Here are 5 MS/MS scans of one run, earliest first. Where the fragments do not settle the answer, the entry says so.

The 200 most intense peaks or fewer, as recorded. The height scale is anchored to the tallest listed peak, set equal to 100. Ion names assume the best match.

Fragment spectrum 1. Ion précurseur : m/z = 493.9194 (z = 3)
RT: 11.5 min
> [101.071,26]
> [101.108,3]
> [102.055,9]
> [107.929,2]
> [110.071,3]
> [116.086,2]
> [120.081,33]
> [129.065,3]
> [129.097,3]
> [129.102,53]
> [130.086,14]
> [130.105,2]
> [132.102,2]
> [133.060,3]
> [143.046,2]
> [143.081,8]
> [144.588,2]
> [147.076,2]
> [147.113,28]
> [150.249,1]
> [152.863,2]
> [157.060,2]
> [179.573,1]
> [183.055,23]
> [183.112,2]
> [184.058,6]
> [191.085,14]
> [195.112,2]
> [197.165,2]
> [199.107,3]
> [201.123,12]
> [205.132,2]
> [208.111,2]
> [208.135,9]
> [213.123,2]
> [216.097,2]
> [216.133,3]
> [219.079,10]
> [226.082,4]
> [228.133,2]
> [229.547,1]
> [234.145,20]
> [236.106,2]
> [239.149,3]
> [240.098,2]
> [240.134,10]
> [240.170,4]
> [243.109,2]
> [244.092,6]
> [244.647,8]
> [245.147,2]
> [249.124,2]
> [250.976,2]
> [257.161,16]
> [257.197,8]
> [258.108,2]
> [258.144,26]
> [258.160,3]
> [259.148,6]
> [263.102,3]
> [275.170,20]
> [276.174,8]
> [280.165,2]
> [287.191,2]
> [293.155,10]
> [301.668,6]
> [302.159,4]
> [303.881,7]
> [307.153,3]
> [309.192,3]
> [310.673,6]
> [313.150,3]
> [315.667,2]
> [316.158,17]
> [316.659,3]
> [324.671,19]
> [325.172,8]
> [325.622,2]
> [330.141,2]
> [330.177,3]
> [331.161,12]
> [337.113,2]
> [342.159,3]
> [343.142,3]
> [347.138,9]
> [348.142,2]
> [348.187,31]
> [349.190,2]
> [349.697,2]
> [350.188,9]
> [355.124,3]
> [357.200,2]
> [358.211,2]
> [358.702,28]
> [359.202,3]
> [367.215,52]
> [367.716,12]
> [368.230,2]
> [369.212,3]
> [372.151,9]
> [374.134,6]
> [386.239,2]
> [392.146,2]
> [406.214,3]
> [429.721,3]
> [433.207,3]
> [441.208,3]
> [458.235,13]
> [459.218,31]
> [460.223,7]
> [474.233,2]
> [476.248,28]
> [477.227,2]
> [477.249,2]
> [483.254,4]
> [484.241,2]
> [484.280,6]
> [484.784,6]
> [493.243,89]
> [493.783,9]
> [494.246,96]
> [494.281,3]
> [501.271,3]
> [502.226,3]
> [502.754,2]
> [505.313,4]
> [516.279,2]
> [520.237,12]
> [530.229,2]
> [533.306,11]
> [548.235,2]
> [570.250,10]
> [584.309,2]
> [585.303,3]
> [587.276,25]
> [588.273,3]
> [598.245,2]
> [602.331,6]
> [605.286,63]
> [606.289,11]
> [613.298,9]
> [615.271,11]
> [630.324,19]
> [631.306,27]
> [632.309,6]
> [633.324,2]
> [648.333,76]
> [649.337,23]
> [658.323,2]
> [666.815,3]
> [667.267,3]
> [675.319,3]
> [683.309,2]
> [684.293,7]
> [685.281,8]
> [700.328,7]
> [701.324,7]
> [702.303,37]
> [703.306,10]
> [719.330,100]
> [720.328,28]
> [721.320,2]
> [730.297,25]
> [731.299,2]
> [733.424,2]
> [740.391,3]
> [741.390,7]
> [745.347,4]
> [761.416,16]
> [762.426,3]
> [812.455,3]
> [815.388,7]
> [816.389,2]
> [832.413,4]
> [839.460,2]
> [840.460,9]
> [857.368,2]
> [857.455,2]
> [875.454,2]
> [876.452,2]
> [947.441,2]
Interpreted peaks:
147.11 y1 +K
234.15 y2 +S
348.19 y3 +N
476.25 y4 +Q
605.29 y5 +Q(+0.98)
719.33 y6 +N
832.41 y7 +I
947.44 y8 +D
257.20 b2 +KK
129.10 b2 2+
386.24 b3 +E
533.31 b4 +F
648.33 b5 +D
324.67 b5 2+
761.42 b6 +I
875.45 b7 +N
502.75 b8 2+ +Q(+0.98)
130.09 y1-NH3
216.13 y2-H2O
330.18 y3-H2O
331.16 y3-NH3
458.24 y4-H2O
459.22 y4-NH3
587.28 y5-H2O
702.30 y6-NH3
815.39 y7-NH3
240.17 b2-NH3
368.23 b3-H2O
369.21 b3-NH3
516.28 b4-NH3
630.32 b5-H2O
631.31 b5-NH3
315.67 b5-H2O 2+
316.16 b5-NH3 2+
857.46 b7-H2O
429.72 b7-NH3 2+
101.11 a1
505.31 a4
733.42 a6
216.10 internal NQ(+0.98)-CO
228.13 internal IN
240.13 internal KE-H2O
243.11 internal QN
244.09 internal NQ(+0.98)
258.11 internal Q(+0.98)Q
258.14 internal KE
263.10 internal FD
330.14 internal QNS
372.15 internal NQ(+0.98)Q
374.13 internal EFD-H2O
392.15 internal EFD
520.24 internal KEFD
101.07 imm Q
102.06 imm E
120.08 imm F
259.15 internal KE iso1
316.66 b5-NH3 2+ iso1
325.17 b5 2+ iso1
349.19 y3 iso1
460.22 y4-NH3 iso1
477.25 y4 iso1
606.29 y5 iso1
632.31 b5-NH3 iso1
649.34 b5 iso1
703.31 y6-NH3 iso1
720.33 y6 iso1
762.43 b6 iso1
816.39 y7-NH3 iso1
876.45 b7 iso1
Match: KKEFDINQ(+0.98)QNSK
P(correct): 98%
Precursor mass error: -0.1 ppm
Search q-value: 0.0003
Protein: Myosin-6 (MYH6, P13533)

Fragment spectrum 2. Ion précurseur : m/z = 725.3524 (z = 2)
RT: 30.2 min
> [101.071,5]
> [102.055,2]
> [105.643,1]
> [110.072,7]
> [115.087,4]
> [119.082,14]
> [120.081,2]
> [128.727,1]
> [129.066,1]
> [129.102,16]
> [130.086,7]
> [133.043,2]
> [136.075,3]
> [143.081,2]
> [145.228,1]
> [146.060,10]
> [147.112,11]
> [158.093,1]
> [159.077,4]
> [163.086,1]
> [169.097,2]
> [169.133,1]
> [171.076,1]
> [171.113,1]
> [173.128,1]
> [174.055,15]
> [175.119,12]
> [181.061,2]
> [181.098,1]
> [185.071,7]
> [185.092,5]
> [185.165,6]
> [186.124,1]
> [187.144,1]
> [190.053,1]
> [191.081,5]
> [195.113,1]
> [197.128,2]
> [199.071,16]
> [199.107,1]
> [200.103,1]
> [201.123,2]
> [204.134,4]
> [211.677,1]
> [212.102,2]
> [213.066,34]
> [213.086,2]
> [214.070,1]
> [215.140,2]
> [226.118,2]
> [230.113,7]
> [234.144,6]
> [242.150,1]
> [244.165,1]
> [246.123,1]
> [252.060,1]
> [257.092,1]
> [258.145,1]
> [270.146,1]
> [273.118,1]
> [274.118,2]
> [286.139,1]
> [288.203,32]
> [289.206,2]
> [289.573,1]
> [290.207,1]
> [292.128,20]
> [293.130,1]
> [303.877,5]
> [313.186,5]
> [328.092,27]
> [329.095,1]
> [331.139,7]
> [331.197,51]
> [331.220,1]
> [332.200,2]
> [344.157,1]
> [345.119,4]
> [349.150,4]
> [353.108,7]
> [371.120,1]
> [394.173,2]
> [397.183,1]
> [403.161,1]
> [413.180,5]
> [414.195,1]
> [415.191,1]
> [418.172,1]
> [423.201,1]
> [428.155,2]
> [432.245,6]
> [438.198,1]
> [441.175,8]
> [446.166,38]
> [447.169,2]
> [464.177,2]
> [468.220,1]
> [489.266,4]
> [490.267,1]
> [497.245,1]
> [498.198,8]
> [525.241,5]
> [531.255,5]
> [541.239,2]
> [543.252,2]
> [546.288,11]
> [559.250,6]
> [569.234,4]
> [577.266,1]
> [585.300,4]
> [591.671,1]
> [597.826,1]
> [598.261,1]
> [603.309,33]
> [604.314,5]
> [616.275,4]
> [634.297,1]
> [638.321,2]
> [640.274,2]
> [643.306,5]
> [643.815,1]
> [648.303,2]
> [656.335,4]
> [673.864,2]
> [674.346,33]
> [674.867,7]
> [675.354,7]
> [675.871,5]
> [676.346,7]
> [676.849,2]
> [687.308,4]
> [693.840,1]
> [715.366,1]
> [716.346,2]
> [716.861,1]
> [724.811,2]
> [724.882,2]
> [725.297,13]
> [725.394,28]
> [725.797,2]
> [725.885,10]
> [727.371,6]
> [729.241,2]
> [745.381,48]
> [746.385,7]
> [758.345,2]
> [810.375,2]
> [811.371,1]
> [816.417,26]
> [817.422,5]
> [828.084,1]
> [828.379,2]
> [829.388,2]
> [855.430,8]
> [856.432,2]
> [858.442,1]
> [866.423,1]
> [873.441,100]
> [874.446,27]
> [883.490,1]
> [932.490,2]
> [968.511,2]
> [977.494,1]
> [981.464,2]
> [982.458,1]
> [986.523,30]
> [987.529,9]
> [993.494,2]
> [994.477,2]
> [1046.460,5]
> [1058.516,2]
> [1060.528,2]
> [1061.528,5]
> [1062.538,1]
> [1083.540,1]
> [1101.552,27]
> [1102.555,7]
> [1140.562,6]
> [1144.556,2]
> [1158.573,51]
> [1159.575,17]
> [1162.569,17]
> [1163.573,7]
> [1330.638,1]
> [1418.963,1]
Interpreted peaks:
147.11 y1 +K
234.14 y2 +S
331.20 y3 +P
432.25 y4 +T
489.27 y5 +G
546.29 y6 +G
603.31 y7 +G
674.35 y8 +A
745.38 y9 +A
816.42 y10 +A
873.44 y11 +G
986.52 y12 +L
1101.55 y13 +D
1158.57 y14 +G
292.13 b2 +TW(+3.99)
349.15 b3 +G
464.18 b4 +D
577.27 b5 +L
129.10 y1-H2O
130.09 y1-NH3
313.19 y3-H2O
585.30 y7-H2O
656.34 y8-H2O
727.37 y9-H2O
855.43 y11-H2O
968.51 y12-H2O
1083.54 y13-H2O
1140.56 y14-H2O
1330.64 y15-H2O
274.12 b2-H2O
331.14 b3-H2O
446.17 b4-H2O
559.25 b5-H2O
616.28 b6-H2O
687.31 b7-H2O
758.35 b8-H2O
716.35 parent-H2O 2+
101.07 internal GA-CO
115.09 internal AA-CO
129.07 internal GA
143.08 internal AA
159.08 internal GT
171.11 internal LG
181.10 internal TP-H2O
185.09 internal PS
199.11 internal TP
200.10 internal GAA
242.15 internal LGA
273.12 internal GGGT
286.14 internal GDL
293.13 b2 iso1
332.20 y3 iso1
447.17 b4-H2O iso1
490.27 y5 iso1
604.31 y7 iso1
675.35 y8 iso1
746.39 y9 iso1
817.42 y10 iso1
856.43 y11-H2O iso1
874.45 y11 iso1
987.53 y12 iso1
1102.56 y13 iso1
1159.58 y14 iso1
Match: TW(+3.99)GDLGAAAGGGTPSK
P(correct): 90%
Precursor mass error: +0.5 ppm
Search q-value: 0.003
Protein: cAMP-dependent protein kinase type II-beta regulatory subunit (PRKAR2B, P31323)

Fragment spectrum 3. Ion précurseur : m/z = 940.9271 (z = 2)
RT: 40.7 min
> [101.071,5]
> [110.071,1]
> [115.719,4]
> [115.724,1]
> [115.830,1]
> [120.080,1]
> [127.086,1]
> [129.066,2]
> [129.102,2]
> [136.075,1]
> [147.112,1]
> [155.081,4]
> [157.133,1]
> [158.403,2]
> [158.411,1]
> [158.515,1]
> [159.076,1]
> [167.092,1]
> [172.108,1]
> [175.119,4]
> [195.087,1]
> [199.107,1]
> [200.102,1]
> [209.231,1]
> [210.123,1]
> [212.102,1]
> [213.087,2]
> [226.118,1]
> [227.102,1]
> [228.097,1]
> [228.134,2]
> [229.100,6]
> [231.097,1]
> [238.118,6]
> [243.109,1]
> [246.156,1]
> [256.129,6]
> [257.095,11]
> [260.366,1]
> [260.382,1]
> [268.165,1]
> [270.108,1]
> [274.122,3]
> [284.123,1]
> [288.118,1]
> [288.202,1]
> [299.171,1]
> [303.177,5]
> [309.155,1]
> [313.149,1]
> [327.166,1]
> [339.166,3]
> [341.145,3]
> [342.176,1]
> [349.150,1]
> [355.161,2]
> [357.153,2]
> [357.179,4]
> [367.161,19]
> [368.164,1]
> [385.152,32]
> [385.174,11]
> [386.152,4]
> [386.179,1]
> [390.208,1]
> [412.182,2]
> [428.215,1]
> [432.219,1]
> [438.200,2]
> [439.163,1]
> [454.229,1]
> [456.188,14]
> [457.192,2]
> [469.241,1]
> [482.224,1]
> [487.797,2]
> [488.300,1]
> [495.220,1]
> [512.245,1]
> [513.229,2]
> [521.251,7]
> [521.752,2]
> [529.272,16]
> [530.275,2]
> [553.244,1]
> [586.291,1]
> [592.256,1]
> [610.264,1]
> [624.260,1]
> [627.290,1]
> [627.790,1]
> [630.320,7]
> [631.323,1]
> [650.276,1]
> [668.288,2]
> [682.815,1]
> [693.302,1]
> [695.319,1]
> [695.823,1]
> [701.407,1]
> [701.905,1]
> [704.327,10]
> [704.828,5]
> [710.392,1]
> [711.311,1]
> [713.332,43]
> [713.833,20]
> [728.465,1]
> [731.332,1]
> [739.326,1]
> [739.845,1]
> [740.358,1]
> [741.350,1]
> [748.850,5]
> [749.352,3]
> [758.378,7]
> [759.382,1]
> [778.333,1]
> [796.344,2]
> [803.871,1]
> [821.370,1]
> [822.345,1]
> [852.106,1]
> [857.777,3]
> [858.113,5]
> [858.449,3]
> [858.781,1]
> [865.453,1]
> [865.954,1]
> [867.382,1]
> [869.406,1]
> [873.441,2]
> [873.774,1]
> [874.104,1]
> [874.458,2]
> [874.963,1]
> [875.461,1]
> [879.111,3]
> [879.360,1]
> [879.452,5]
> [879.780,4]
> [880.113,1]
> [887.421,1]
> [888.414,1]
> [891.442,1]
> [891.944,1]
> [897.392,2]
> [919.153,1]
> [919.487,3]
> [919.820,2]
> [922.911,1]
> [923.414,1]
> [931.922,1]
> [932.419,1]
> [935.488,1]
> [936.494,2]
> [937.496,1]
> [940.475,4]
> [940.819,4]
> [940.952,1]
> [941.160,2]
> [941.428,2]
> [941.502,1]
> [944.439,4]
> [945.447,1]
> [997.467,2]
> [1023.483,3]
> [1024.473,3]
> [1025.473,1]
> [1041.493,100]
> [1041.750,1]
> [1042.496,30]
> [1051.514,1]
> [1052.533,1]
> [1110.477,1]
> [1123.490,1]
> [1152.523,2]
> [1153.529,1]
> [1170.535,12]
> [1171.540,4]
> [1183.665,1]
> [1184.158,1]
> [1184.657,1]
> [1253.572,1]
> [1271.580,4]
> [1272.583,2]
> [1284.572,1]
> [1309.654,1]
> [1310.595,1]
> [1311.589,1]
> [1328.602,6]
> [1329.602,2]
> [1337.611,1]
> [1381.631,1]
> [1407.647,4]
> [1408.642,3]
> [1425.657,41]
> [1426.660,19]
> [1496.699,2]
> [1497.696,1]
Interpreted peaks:
175.12 y1 +R
246.16 y2 +A
303.18 y3 +G
432.22 y4 +E
529.27 y5 +P
630.32 y6 +T
758.38 y7 +Q
887.42 y8 +E
944.44 y9 +G
1041.49 y10 +P
521.25 y10 2+
1170.54 y11 +E
1271.58 y12 +T
1328.60 y13 +G
1425.66 y14 +P
713.33 y14 2+
1496.70 y15 +A
748.85 y15 2+
257.10 b2 +C(+39.99)L
385.15 b3 +Q
456.19 b4 +A
553.24 b5 +P
610.26 b6 +G
711.31 b7 +T
512.25 y5-NH3
741.35 y7-NH3
1023.48 y10-H2O
1024.47 y10-NH3
1152.52 y11-H2O
1253.57 y12-H2O
627.29 y12-H2O 2+
1310.60 y13-H2O
1407.65 y14-H2O
704.33 y14-H2O 2+
739.85 y15-H2O 2+
803.87 y16-H2O 2+
439.16 b4-NH3
592.26 b6-H2O
693.30 b7-H2O
822.35 b8-H2O
229.10 a2
931.92 parent-H2O 2+
127.09 internal PG-CO
129.07 internal GA
155.08 internal PG
159.08 internal GT
172.11 internal QA-CO
199.11 internal TP
200.10 internal QA
213.09 internal TE-H2O
226.12 internal APG
227.10 internal EP
231.10 internal TE
238.12 internal PGT-H2O
256.13 internal PGT
270.11 internal GTE-H2O
284.12 internal EPG
288.12 internal GTE
309.16 internal QTP-H2O
327.17 internal QTP
355.16 internal PEGA
385.17 internal PGTE
412.18 internal PGEQ
482.22 internal PGTEP
513.23 internal PGEQT
101.07 imm Q
386.15 b3 iso1
386.18 internal PGTE iso1
457.19 b4 iso1
521.75 y10 2+ iso1
530.28 y5 iso1
627.79 y12-H2O 2+ iso1
631.32 y6 iso1
704.83 y14-H2O 2+ iso1
713.83 y14 2+ iso1
749.35 y15 2+ iso1
759.38 y7 iso1
932.42 parent-H2O 2+ iso1
945.45 y9 iso1
1025.47 y10-NH3 iso1
1042.50 y10 iso1
1153.53 y11-H2O iso1
1171.54 y11 iso1
1272.58 y12 iso1
1311.59 y13-H2O iso1
1329.60 y13 iso1
1408.64 y14-H2O iso1
1426.66 y14 iso1
1497.70 y15 iso1
Match: C(+39.99)LQAPGTEPGEQTPEGAR
P(correct): 75%

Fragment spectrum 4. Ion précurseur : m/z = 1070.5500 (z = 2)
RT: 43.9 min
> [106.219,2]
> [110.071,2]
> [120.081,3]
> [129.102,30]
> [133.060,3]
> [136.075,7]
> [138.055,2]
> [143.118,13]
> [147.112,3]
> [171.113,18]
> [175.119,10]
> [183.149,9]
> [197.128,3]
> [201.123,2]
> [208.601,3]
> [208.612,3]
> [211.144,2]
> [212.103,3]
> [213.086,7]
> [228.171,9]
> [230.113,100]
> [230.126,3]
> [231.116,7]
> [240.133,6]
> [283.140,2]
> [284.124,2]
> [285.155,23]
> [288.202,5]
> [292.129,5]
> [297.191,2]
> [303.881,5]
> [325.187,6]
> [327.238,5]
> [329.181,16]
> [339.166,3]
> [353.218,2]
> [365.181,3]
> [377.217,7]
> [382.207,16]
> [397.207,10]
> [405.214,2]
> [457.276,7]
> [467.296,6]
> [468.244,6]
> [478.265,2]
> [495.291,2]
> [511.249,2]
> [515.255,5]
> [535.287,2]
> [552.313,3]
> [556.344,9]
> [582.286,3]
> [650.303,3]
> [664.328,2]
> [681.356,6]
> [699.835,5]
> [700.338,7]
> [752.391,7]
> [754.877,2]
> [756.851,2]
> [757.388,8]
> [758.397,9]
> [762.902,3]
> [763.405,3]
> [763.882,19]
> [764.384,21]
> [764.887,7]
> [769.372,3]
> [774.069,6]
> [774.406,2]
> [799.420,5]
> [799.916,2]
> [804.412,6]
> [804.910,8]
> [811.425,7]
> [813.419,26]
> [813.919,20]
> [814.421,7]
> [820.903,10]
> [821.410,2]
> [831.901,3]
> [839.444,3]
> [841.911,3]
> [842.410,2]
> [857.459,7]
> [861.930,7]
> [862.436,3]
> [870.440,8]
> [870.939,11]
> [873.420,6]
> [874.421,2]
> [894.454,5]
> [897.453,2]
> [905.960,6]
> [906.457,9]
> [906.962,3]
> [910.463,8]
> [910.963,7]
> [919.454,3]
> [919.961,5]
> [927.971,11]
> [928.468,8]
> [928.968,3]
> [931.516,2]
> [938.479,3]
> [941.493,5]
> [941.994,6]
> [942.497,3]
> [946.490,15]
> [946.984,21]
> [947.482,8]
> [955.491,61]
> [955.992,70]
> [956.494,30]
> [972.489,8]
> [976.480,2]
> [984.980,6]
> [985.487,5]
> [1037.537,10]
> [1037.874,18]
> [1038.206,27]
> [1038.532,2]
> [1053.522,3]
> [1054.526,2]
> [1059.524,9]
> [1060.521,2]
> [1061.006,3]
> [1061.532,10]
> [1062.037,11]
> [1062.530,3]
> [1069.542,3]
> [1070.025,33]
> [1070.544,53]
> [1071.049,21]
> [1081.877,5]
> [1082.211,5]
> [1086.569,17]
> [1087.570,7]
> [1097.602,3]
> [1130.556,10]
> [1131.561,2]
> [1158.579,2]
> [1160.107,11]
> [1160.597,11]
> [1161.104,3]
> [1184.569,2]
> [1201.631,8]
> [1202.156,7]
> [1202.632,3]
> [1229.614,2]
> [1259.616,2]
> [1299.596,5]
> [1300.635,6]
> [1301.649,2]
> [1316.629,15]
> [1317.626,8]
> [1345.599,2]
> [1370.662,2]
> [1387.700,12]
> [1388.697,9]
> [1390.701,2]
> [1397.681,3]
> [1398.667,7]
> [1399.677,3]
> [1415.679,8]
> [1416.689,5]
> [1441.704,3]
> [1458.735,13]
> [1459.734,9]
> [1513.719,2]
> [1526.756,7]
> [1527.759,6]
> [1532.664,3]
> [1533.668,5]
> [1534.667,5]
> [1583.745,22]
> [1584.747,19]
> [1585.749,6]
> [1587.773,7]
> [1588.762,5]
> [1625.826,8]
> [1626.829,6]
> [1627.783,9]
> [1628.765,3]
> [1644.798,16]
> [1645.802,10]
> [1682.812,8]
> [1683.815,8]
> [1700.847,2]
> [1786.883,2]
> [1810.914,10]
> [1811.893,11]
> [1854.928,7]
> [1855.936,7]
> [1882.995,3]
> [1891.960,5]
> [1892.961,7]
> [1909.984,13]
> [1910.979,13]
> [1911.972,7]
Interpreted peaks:
133.06 y1 +N
230.11 y2 +P
329.18 y3 +V
457.28 y4 +K
556.34 y5 +V
1086.57 y9
1387.70 y12 +SVD
1458.74 y13 +A
1587.77 y14 +E
1644.80 y15 +G
1854.93 y17 +PL
927.97 y17 2+
171.11 b2 +AV
285.16 b3 +N
382.21 b4 +P
495.29 b5 +L
552.31 b6 +G
681.36 b7 +E
752.39 b8 +A
1053.52 b11 +SVD
1583.75 b15
1682.81 b16 +V
841.91 b16 2+
1810.91 b17 +K
905.96 b17 2+
1909.98 b18 +V
955.49 b18 2+
212.10 y2-H2O
213.09 y2-NH3
1184.57 y10-NH3
1370.66 y12-NH3
1441.70 y13-NH3
1627.78 y15-NH3
870.44 y16-H2O 2+
870.94 y16-NH3 2+
919.45 y17-NH3 2+
976.48 y18-NH3 2+
365.18 b4-NH3
478.27 b5-NH3
535.29 b6-NH3
664.33 b7-NH3
897.45 b17-NH3 2+
1891.96 b18-H2O
1892.96 b18-NH3
946.49 b18-H2O 2+
946.98 b18-NH3 2+
143.12 a2
467.30 a5
1061.53 parent-NH3 2+
183.15 internal PL-CO
197.13 internal VP
211.14 internal PL
228.17 internal VK
325.19 internal NPL
327.24 internal VKV
397.21 internal PLGE
468.24 internal PLGEA
231.12 y2 iso1
842.41 b16 2+ iso1
906.46 b17 2+ iso1
906.96 b17 2+ iso2
919.96 y17-NH3 2+ iso1
928.47 y17 2+ iso1
928.97 y17 2+ iso2
947.48 b18-NH3 2+ iso1
955.99 b18 2+ iso1
956.49 b18 2+ iso2
1054.53 b11 iso1
1062.04 parent-NH3 2+ iso1
1062.53 parent-NH3 2+ iso2
1087.57 y9 iso1
1388.70 y12 iso1
1459.73 y13 iso1
1584.75 b15 iso1
1585.75 b15 iso2
1645.80 y15 iso1
1683.82 b16 iso1
1855.94 y17 iso1
1910.98 b18 iso1
1911.97 b18 iso2
Match: AVNPLGEASVDC(+57.02)RVDVKVPN at M+1
P(correct): 99%
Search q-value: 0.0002
Protein: Myosin-binding protein H-like (MYBPHL, A2RUH7)

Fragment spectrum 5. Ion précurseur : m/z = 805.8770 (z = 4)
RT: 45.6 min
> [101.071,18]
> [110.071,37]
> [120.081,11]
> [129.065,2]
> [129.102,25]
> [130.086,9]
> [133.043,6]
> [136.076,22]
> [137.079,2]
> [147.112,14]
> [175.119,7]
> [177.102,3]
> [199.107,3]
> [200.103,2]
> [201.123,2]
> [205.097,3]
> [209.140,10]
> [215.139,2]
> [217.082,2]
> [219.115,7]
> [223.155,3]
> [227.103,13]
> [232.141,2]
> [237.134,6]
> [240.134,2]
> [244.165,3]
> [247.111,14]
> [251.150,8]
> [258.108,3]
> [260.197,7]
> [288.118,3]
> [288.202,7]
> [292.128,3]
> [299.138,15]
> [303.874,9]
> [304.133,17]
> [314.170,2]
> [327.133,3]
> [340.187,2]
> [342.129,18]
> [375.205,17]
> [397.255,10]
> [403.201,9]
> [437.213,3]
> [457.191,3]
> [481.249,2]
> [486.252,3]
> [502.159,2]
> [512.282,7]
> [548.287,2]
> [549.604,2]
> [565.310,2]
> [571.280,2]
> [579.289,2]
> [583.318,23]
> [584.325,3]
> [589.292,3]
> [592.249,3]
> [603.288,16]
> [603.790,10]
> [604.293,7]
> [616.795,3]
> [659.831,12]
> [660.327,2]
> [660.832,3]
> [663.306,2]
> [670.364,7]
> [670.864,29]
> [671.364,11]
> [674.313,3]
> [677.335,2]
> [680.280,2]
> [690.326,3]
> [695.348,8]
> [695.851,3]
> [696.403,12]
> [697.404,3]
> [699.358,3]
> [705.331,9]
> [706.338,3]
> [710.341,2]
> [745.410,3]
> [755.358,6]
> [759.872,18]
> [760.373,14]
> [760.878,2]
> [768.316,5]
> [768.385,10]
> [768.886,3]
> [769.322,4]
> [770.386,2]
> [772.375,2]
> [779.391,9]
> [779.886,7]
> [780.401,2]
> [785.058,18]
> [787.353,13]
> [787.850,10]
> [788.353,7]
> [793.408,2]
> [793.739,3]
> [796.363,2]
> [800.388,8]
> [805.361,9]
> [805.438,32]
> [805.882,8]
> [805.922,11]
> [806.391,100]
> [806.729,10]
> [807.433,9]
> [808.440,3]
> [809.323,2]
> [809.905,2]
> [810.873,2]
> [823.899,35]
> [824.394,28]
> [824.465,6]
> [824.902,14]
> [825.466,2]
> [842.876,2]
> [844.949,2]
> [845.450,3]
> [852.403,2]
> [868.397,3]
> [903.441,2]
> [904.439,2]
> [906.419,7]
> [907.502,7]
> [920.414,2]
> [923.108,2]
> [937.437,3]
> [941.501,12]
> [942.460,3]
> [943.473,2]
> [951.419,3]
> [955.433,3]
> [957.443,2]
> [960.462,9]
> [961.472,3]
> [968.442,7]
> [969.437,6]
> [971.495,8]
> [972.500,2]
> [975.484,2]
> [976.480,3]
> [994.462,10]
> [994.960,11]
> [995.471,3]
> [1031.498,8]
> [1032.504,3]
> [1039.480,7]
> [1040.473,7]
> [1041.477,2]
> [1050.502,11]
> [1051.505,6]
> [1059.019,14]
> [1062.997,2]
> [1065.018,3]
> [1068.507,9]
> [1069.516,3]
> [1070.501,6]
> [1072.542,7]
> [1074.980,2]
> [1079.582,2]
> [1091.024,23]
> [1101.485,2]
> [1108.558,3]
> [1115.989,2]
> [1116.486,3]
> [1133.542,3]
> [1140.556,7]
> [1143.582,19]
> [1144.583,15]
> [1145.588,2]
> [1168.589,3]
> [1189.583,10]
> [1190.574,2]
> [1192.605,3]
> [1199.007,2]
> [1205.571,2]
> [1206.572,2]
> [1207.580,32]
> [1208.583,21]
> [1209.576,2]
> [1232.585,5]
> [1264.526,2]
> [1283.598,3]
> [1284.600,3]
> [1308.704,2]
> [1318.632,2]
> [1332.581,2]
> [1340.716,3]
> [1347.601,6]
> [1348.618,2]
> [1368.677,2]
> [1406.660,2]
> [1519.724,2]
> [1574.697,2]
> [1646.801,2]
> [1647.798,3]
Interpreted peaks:
147.11 y1 +K
260.20 y2 +I
397.26 y3 +H
512.28 y4 +D
583.32 y5 +A
696.40 y6 +L
824.47 y7 +Q
971.50 y8 +M(+15.99)
486.25 y8 2+
1072.54 y9 +T
616.80 y10 2+ +C(+57.02)
1347.60 y11 +D
787.35 y13 2+ +PE
951.42 y16 2+ +AEQ
327.13 b2 +YY
592.25 b4 +QH
705.33 b5 +L
868.40 b6 +Y
955.43 b7 +S
1068.51 b8 +I
1205.57 b9 +H
603.29 b9 2+
659.83 b10 2+ +L
695.35 b11 2+ +A
759.87 b12 2+ +E
1646.80 b13 +Q
823.90 b13 2+
549.60 b13 3+
994.46 b16 2+ +PED
663.31 b16 3+
129.10 y1-H2O
130.09 y1-NH3
565.31 y5-H2O
907.50 y8-CH4SO
1283.60 y11-CH4SO
288.12 b4-NH3 2+
1050.50 b8-H2O
1115.99 b18-H2O 2+
299.14 a2
677.34 a5
199.11 internal PE-CO
201.12 internal SI
223.16 internal HL-CO
227.10 internal PE
251.15 internal HL
258.11 internal EQ
292.13 internal YQ
314.17 internal LAE
342.13 internal PED
437.21 internal LADH
502.16 internal PEDC(+57.02)
101.07 imm Q
110.07 imm H
133.04 imm C(cam)
136.08 imm Y
137.08 imm Y iso1
584.33 y5 iso1
603.79 b9 2+ iso1
604.29 b9 2+ iso2
660.33 b10 2+ iso1
660.83 b10 2+ iso2
695.85 b11 2+ iso1
697.40 y6 iso1
706.34 b5 iso1
760.37 b12 2+ iso1
760.88 b12 2+ iso2
787.85 y13 2+ iso1
788.35 y13 2+ iso2
824.39 b13 2+ iso1
824.90 b13 2+ iso2
825.47 y7 iso1
972.50 y8 iso1
994.96 b16 2+ iso1
1051.51 b8-H2O iso1
1069.52 b8 iso1
1116.49 b18-H2O 2+ iso1
1206.57 b9 iso1
1284.60 y11-CH4SO iso1
1647.80 b13 iso1
Match: YYQHLYSIHLAEQPEDC(+57.02)TM(+15.99)QLADHIK at M+1
P(correct): 99%
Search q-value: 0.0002
Protein: Dynactin subunit 1 (DCTN1, Q14203)

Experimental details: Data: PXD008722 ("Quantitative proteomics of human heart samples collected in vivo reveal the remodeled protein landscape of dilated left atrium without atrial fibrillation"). Derived from Homo sapiens. The sample: material: right atrium biopsy; clinical group: mitral valve regurgitation; fraction: 12. Proteolysis: trypsin. Which instrument and fragmentation? Q Exactive and HCD.